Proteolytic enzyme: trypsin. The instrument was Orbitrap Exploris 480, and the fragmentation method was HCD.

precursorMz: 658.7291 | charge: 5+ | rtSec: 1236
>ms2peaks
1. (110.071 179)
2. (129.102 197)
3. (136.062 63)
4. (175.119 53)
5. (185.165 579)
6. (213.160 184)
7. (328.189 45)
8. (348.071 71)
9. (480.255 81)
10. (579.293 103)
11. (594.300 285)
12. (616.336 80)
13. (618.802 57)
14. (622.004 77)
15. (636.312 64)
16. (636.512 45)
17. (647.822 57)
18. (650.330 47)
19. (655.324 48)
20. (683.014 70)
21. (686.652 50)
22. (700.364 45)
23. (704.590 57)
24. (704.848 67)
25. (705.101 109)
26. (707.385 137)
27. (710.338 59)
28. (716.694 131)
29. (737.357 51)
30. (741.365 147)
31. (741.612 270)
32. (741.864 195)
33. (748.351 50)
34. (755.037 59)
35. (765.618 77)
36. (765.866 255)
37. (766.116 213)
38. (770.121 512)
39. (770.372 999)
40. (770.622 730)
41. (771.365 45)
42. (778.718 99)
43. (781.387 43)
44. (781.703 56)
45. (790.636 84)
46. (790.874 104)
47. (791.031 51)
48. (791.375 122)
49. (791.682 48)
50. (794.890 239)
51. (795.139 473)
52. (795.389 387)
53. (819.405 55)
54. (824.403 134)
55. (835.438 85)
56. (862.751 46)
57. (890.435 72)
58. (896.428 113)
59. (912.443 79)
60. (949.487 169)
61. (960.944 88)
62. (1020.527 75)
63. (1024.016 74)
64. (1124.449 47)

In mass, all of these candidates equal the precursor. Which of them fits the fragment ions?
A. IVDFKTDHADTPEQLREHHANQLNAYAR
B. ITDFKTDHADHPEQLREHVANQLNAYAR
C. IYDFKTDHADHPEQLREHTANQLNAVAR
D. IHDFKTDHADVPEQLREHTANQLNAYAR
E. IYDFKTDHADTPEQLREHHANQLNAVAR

The answer is IVDFKTDHADTPEQLREHHANQLNAYAR, option A. Per candidate, the matched b and y ions number 19 for A, 7 for B, 1 for C, 7 for D and 1 for E.

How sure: 99%
Peak annotations: 110.071 (Imm-H); 175.119 (y1); 185.165 (a2); 213.160 (b2); 328.189 (b3); 480.255 (y4); 579.293 (y10(2+)); 594.300 (y5); 647.822 (y11(2+)); 655.324 (precursor-17(5+)); 683.014 (y17(3+)); 707.385 (y6); 716.694 (y18(3+)); 755.037 (y19(3+)); 778.718 (y20(3+)); 781.387 (y13-18(2+)); 824.403 (y21(3+)); 835.438 (y7); 862.751 (y22(3+)); 896.428 (y23(3+)); 949.487 (y8); 1020.527 (y9); 1024.016 (y17(2+))